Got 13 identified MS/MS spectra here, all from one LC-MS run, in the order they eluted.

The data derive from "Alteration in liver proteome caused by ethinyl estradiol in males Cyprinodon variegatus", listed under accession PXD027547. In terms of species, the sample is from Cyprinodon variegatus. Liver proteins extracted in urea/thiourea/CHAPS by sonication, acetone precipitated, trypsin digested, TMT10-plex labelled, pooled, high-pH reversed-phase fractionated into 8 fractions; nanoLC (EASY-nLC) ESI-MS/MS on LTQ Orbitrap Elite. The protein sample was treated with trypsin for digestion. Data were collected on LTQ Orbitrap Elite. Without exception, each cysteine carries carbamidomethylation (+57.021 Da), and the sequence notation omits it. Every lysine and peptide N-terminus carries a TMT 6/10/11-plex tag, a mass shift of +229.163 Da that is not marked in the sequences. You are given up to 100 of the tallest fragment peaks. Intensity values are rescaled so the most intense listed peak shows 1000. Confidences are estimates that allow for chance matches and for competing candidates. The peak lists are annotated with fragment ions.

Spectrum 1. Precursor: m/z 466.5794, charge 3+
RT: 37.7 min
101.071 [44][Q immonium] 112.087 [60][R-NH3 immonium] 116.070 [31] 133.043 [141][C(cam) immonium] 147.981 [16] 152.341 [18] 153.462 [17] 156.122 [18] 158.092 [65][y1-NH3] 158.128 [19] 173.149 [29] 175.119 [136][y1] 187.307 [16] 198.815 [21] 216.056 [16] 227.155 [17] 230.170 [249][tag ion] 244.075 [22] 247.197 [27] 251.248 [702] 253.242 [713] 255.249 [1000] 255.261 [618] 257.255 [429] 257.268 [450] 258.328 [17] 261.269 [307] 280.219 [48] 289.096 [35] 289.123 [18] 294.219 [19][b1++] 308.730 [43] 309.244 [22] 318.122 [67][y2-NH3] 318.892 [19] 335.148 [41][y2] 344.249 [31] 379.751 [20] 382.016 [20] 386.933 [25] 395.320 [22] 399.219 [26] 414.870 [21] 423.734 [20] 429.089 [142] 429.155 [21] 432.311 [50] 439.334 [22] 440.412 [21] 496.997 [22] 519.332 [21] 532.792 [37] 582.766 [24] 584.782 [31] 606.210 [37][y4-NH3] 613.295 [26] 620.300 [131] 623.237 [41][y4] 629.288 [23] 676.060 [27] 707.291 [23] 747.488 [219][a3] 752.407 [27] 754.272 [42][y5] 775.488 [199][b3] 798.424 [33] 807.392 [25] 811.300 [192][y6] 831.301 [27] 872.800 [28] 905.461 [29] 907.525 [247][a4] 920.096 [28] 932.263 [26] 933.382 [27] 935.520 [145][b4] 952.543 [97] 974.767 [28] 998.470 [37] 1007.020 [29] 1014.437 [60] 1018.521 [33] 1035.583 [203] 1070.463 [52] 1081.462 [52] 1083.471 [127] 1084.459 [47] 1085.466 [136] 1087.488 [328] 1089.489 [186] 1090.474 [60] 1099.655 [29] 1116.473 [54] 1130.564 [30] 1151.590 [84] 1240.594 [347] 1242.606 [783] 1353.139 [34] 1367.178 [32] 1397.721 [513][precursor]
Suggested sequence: KGMCQCR [strong]

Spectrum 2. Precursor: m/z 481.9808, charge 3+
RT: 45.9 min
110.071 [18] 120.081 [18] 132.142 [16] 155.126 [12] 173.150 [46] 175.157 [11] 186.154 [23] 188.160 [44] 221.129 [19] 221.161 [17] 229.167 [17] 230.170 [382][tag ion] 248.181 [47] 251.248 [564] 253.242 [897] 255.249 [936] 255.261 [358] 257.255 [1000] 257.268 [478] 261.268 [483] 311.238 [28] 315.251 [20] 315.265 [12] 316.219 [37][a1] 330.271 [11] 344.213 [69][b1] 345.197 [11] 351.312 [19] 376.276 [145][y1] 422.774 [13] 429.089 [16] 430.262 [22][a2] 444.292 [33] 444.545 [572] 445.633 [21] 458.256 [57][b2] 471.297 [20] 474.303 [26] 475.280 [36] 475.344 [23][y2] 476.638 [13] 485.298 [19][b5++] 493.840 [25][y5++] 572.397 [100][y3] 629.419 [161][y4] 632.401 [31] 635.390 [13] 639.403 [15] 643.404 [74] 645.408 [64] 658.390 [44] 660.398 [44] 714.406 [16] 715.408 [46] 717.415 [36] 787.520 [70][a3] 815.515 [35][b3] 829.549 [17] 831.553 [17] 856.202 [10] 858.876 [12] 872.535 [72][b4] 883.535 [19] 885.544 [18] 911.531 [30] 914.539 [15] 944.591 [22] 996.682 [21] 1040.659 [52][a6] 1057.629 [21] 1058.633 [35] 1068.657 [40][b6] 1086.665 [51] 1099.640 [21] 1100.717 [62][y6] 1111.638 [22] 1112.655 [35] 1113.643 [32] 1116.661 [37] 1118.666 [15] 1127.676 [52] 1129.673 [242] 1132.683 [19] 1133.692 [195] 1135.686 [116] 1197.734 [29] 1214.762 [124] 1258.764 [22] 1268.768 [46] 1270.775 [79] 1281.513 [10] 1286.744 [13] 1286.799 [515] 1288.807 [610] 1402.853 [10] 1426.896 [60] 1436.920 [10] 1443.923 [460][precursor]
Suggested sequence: NNKGPVK [strong]

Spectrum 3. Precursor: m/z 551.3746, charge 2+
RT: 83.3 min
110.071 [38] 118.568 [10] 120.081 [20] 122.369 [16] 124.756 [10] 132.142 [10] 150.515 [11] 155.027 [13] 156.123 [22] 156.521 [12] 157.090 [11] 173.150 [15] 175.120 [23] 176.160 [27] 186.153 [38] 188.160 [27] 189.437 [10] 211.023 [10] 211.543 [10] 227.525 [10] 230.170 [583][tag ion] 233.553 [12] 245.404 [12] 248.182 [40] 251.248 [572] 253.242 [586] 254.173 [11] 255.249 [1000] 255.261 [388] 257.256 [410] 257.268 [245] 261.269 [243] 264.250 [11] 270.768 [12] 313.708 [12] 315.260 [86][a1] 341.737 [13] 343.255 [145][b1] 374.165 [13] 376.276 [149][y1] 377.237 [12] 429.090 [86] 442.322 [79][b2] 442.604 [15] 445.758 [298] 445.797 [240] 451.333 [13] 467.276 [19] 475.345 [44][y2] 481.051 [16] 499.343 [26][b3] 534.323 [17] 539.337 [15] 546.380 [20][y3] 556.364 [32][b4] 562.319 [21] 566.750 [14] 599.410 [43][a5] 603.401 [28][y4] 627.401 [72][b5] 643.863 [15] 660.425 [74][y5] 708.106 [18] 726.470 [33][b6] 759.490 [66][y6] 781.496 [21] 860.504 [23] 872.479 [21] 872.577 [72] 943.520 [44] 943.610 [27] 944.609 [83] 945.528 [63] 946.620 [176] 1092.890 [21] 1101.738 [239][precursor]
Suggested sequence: LVGGAVK [strong]

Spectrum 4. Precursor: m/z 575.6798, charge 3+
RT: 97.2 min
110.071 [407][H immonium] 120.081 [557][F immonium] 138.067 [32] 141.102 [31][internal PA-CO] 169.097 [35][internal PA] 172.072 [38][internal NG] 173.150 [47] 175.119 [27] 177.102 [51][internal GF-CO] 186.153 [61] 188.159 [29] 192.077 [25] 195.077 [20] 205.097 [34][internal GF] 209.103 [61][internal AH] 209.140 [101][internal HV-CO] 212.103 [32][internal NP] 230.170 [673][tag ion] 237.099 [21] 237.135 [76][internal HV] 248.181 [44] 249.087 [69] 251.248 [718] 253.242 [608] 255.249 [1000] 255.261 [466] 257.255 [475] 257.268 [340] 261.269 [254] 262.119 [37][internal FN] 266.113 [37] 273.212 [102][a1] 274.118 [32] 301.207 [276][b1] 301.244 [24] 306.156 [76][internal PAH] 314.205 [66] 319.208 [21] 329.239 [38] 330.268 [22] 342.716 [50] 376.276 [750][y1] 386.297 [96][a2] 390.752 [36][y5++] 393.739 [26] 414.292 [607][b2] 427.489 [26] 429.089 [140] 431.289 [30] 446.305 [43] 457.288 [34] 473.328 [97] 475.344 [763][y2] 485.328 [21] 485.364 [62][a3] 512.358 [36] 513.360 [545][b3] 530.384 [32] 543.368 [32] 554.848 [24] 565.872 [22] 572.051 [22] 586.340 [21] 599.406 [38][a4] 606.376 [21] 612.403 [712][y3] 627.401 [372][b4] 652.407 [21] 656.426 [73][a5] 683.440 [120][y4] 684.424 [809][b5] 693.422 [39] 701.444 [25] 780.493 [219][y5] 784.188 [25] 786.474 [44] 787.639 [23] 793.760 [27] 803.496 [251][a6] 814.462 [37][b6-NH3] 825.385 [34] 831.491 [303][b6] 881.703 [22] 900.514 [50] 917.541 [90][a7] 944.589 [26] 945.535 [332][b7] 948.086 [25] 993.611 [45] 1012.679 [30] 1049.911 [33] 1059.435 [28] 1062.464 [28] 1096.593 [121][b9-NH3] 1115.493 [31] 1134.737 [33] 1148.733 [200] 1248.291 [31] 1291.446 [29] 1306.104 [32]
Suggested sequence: ALVNGFNPAHVK [very strong]

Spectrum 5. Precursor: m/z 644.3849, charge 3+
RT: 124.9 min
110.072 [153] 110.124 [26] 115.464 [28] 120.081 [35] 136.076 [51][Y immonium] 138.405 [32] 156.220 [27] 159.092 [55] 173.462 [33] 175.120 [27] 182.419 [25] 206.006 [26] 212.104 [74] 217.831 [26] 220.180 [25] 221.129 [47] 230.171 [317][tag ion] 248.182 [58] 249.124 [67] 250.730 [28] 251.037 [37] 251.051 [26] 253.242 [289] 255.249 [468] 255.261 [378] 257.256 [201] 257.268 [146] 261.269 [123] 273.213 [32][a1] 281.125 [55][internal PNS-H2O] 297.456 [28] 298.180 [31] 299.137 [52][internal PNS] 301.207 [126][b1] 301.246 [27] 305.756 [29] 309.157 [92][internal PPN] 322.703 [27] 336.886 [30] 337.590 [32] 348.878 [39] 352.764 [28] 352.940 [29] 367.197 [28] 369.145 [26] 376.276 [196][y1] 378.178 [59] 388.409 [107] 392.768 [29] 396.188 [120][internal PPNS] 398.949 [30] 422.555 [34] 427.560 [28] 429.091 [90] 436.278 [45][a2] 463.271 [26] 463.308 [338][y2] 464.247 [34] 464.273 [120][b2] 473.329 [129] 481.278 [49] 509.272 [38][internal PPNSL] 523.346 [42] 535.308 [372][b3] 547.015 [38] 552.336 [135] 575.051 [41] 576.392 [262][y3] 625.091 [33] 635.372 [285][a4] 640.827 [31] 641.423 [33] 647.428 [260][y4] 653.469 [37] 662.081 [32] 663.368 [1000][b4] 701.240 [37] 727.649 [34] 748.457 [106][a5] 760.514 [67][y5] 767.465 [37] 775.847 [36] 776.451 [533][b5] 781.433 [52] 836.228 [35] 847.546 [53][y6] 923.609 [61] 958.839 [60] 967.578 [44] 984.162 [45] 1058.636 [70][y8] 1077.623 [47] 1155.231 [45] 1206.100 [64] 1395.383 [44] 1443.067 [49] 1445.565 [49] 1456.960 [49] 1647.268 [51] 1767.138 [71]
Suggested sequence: AYAQLPPNSLALSK [very strong]

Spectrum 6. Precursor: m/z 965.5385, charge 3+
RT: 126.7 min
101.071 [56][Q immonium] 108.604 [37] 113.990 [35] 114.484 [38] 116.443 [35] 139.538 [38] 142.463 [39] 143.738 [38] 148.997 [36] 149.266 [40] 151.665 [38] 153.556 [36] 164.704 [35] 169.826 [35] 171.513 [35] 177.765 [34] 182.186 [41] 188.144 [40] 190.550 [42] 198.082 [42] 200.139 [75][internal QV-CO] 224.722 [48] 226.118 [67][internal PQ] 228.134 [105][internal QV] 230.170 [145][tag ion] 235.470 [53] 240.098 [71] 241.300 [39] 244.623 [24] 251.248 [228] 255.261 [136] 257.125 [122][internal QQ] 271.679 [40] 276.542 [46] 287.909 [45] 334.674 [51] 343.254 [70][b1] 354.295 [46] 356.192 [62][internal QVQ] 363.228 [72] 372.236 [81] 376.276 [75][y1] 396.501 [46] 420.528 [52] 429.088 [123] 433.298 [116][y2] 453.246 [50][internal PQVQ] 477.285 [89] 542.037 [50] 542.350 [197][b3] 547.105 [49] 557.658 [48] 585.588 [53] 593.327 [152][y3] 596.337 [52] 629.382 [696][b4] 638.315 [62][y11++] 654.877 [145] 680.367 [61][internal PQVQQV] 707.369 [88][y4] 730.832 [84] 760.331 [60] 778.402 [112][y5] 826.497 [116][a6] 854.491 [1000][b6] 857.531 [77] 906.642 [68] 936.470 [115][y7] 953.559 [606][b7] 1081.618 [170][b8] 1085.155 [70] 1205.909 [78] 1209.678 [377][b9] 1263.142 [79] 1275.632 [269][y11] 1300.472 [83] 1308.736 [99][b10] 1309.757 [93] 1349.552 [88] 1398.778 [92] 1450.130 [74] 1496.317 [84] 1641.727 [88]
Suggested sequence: LAQSPQVQQVLVVPGNAGTANCGK [very strong]

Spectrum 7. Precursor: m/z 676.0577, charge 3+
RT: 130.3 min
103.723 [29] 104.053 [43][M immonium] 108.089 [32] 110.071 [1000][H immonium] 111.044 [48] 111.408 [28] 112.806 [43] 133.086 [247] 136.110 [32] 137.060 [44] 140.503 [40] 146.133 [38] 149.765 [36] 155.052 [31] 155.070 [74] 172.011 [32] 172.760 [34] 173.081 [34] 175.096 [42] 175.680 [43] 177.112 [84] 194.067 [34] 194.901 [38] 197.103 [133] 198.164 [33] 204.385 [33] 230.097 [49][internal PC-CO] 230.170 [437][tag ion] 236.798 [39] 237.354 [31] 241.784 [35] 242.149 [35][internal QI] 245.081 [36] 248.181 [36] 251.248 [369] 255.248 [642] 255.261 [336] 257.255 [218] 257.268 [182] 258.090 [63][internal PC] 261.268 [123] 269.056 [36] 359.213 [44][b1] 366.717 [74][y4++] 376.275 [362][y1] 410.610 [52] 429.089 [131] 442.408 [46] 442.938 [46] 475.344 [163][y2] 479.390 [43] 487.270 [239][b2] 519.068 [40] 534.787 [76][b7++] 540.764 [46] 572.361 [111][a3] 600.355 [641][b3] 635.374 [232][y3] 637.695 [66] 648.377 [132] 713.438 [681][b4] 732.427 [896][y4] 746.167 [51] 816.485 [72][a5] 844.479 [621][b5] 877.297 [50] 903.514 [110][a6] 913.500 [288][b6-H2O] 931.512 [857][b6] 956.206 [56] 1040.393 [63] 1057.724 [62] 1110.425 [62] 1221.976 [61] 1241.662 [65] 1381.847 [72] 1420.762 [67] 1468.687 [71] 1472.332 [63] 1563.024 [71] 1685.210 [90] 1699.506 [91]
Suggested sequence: EQIIMSHILPCVK [very strong]

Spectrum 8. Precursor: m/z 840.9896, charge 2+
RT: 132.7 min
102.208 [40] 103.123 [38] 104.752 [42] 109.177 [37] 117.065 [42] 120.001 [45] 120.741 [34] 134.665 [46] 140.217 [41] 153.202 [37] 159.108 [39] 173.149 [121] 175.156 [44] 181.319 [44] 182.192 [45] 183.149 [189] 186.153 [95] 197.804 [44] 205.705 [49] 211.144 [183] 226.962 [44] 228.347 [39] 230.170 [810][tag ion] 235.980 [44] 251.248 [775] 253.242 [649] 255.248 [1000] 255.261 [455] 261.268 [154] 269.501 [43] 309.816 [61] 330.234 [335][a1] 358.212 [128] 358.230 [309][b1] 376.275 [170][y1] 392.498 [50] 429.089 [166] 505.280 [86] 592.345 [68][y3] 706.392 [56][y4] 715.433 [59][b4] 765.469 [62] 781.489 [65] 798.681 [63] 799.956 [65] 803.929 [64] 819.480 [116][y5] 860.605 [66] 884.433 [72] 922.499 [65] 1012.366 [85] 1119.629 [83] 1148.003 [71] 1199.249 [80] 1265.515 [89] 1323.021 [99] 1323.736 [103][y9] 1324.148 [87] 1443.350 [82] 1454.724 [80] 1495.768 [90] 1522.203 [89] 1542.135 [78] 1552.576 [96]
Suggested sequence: QPIFFINSEK [strong]

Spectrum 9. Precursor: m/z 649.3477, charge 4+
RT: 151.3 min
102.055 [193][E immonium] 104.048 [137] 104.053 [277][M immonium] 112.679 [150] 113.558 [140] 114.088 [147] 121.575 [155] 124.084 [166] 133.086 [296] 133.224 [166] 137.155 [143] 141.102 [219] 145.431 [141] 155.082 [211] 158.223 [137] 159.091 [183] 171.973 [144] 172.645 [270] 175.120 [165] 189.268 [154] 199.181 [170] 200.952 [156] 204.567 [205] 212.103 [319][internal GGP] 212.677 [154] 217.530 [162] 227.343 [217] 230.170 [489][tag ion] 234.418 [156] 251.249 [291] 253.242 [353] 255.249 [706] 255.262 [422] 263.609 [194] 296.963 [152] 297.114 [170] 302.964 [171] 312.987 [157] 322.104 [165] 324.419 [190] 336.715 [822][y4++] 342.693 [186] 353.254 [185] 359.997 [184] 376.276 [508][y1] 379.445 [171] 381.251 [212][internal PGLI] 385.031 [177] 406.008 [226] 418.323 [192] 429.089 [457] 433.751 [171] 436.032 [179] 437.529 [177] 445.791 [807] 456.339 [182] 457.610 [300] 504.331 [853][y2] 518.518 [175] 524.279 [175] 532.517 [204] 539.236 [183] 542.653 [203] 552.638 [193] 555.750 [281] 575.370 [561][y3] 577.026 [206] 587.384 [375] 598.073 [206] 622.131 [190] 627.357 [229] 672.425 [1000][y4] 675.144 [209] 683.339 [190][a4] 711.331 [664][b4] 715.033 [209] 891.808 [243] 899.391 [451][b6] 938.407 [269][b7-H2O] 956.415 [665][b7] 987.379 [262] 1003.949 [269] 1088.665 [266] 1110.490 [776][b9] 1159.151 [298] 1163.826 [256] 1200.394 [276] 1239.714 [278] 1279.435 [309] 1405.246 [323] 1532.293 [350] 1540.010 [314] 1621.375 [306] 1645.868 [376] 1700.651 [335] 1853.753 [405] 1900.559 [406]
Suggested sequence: SFCSMGGPGLIIIGSSEPAQK [strong]

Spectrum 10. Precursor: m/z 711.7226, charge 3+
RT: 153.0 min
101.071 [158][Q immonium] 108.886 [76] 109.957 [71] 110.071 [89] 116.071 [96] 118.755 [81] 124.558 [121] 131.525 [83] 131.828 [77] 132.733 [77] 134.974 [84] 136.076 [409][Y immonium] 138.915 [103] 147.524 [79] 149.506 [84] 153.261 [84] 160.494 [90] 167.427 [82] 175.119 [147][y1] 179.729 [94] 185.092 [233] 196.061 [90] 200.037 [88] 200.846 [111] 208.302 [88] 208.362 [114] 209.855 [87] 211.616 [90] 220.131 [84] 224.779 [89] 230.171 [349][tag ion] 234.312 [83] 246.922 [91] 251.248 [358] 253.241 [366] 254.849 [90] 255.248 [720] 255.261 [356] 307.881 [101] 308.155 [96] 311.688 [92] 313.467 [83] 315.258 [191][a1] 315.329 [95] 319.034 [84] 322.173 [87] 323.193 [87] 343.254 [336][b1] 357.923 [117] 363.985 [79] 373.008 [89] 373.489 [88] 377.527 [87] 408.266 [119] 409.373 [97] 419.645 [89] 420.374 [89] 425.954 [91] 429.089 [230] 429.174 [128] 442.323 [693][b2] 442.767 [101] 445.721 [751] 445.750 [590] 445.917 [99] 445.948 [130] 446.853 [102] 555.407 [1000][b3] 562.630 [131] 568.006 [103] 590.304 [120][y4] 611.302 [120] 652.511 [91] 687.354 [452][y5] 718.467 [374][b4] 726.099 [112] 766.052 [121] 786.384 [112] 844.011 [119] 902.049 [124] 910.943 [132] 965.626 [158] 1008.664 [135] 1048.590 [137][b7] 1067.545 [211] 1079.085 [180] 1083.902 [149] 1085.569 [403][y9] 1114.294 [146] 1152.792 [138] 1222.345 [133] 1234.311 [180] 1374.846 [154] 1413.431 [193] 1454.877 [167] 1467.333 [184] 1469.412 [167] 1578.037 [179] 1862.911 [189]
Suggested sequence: IVLYQSDPSLTPWTQR [very strong]

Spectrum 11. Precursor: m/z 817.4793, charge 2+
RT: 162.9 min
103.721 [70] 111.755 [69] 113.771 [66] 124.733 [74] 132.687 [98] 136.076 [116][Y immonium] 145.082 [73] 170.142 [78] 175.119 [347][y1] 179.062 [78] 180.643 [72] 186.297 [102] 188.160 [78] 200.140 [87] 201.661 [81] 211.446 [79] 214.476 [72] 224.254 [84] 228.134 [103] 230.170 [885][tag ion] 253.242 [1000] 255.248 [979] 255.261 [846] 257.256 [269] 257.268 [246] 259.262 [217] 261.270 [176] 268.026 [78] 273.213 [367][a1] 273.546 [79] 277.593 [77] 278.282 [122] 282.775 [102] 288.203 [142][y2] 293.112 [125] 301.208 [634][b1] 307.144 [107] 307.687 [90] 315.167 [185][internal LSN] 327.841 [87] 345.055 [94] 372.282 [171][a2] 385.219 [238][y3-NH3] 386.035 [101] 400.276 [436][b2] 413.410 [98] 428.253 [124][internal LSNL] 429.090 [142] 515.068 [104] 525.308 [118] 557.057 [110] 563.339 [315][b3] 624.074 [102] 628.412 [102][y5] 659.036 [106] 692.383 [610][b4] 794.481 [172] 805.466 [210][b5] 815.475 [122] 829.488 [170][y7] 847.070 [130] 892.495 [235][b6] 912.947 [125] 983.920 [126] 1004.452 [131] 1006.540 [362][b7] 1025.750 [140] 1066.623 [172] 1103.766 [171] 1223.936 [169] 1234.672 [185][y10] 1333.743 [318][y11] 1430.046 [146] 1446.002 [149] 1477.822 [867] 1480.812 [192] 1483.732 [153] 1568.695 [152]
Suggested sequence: AVYELSNLINLR [very strong]

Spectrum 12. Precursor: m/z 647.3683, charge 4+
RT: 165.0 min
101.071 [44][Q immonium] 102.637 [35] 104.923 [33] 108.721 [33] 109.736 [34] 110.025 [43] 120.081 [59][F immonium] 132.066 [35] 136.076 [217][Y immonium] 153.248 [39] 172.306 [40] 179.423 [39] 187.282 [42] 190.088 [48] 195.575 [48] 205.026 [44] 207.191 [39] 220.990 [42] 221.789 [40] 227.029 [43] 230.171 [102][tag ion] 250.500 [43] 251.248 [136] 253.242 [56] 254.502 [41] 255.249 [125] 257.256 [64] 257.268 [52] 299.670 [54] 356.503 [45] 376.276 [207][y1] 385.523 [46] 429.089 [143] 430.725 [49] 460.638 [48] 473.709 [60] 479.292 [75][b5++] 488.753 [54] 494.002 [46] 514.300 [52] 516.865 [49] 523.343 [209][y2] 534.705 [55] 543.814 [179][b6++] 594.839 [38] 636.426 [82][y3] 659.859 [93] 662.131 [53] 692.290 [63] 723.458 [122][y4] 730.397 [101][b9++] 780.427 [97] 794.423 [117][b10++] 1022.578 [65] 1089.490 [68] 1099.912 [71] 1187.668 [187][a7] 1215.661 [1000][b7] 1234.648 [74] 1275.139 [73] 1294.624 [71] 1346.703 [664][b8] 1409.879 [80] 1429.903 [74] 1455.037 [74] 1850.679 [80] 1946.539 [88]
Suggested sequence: AKPSDEEMLQLYSLFK [very strong]

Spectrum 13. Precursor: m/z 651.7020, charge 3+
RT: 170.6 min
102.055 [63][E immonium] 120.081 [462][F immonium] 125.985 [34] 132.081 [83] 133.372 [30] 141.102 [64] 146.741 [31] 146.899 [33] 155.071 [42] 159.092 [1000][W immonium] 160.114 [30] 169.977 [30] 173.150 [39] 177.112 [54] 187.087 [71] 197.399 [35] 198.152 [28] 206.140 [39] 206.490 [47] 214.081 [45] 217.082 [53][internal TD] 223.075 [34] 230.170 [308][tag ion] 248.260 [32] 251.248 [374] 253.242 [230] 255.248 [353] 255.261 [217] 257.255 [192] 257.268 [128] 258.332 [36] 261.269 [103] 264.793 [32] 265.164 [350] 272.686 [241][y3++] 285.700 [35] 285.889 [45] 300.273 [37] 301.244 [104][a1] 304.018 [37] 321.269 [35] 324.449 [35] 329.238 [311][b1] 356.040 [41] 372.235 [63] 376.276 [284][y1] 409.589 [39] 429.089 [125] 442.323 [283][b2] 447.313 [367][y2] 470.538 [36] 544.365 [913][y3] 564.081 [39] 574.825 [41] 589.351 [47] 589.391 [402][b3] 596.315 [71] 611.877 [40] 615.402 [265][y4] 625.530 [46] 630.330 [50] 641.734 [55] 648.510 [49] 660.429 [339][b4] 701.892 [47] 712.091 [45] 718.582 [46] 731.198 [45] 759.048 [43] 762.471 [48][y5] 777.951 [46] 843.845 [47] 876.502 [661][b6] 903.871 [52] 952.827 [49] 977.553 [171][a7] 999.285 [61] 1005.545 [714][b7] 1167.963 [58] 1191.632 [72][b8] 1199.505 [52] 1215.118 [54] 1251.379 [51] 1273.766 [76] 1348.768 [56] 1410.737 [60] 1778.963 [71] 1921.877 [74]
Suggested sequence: VIFATDEWFAPAK [very strong]